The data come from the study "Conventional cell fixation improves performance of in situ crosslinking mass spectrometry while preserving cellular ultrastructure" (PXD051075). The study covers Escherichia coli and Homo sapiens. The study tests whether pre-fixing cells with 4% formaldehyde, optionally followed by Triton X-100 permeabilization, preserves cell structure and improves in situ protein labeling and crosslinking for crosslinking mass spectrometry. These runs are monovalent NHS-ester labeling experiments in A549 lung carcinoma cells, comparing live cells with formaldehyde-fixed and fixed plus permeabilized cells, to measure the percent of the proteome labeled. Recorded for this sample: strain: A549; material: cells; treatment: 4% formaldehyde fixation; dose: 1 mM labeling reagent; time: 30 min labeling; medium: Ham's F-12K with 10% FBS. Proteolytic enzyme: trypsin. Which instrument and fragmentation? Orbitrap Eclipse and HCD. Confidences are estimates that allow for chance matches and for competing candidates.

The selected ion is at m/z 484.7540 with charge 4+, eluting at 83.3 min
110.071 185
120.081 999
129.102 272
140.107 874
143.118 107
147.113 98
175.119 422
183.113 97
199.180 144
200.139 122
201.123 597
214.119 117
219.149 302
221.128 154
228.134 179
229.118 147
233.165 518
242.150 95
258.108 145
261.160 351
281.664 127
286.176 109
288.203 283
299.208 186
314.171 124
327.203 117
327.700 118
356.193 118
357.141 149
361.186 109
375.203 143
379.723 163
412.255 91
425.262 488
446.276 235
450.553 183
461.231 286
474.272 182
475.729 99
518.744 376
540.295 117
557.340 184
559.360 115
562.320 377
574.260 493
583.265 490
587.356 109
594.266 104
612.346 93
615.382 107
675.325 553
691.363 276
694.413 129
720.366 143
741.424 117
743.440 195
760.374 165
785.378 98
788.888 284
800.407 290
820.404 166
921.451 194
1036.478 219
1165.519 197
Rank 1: IFVGGIK(prop)EDTEEHHLR - tentative / LFVGGIK(prop)EDTEEHHLR - tentative
Measured neutral mass: 1934.987 Da
Peak assignments, assuming the first: imm(H) at 110.071, imm(F) at 120.081, y1 at 175.119, internal VGG at 214.119, internal GGI at 228.134, a2 at 233.165, b2 at 261.160, y4^2+ at 281.664, internal K(prop)E-CO at 286.176, y2 at 288.203, internal K(prop)E at 314.171, internal VGGI at 327.203, internal FVGG at 361.186, internal GGIK(prop) at 412.255, y3 at 425.262, a5 at 446.276, y10^3+ at 450.553, y7^2+ at 461.231, b5 at 474.272, y8^2+ at 518.744, a6 at 559.360, y4 at 562.320, y9-H2O^2+ at 574.260, y9^2+ at 583.265, b6 at 587.356, y10^2+ at 675.325, y5 at 691.363, y12^2+ at 760.374, y13^2+ at 788.888, y6 at 820.404, y7 at 921.451, y8 at 1036.478, y9 at 1165.519